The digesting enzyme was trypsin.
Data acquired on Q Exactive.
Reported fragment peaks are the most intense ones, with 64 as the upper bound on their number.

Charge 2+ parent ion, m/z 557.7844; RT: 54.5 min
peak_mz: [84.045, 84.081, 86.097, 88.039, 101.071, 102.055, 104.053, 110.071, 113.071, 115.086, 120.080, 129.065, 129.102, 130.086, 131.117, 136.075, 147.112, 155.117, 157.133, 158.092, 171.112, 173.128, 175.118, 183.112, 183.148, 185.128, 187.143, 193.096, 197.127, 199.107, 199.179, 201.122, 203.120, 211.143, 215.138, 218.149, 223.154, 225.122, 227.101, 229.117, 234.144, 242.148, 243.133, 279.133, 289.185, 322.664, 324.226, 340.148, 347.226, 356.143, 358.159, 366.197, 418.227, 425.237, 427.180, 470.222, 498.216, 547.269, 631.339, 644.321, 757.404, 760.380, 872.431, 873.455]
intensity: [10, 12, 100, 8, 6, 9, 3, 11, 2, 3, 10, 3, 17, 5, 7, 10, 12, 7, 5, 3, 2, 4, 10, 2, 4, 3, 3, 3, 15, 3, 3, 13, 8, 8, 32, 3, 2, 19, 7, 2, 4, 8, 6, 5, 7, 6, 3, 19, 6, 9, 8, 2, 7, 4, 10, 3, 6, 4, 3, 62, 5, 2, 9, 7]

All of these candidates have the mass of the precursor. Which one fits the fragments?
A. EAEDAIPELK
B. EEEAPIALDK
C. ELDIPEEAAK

It is C, ELDIPEEAAK. b and y ions with a match: 1 for A, 1 for B and 11 for C.

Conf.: 99%
Fragment assignments:
  84.05 imm. E-H2O
  84.08 imm. K-NH3
  86.10 imm. L/I
  88.04 imm. D
  102.06 a1
  129.10 y1-H2O
  130.09 y1-NH3
  147.11 y1
  183.15 int(IP-CO)
  199.11 int(PE-CO)
  201.12 y2-NH3
  211.14 int(IP)
  215.14 a2
  218.15 y2
  225.12 b2-H2O
  227.10 int(PE)
  229.12 int(LD)
  243.13 b2
  289.19 y3
  322.66 y6²⁺
  340.15 b3-H2O
  356.14 int(PEE)
  358.16 b3
  418.23 y4
  427.18 int(PEEA)
  498.22 int(PEEAA)
  547.27 y5
  644.32 y6
  757.40 y7
  872.43 y8